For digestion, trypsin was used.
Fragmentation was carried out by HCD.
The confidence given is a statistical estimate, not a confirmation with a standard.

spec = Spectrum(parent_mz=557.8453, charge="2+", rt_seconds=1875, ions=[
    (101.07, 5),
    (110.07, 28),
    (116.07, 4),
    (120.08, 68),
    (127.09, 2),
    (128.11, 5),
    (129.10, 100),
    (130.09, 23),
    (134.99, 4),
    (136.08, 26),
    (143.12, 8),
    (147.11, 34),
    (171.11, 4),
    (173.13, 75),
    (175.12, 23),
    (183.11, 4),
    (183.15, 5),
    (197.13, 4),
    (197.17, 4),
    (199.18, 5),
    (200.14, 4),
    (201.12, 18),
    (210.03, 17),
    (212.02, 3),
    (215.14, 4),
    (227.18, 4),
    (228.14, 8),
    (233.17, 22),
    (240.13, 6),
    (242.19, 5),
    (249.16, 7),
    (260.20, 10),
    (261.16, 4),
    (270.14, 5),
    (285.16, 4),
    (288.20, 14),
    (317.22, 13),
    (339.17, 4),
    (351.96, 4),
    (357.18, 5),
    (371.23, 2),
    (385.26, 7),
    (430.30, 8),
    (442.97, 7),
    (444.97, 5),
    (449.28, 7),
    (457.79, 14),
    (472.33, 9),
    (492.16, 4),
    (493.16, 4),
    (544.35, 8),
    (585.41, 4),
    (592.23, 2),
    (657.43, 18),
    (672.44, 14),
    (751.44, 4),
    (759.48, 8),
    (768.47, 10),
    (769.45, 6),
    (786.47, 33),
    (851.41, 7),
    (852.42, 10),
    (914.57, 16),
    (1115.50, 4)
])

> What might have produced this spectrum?
SLKELNLGLK, probability 0.99

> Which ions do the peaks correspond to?
129.10	y1-H2O
173.13	a2
147.11	y1
786.47	y7
130.09	y1-NH3
201.12	b2
657.43	y6
914.57	y8
457.79	y8++
317.22	y3
260.20	y2
768.47	y7-H2O
430.30	y4
544.35	y5
449.28	y8-NH3++
769.45	y7-NH3
242.19	y2-H2O
357.18	internal ELN
285.16	internal NLG
183.11	b2-H2O
339.17	internal ELN-H2O
371.23	internal LKE

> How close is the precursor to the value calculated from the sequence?
Calculation gives m/z 557.8452, hence an error of +0.3 ppm.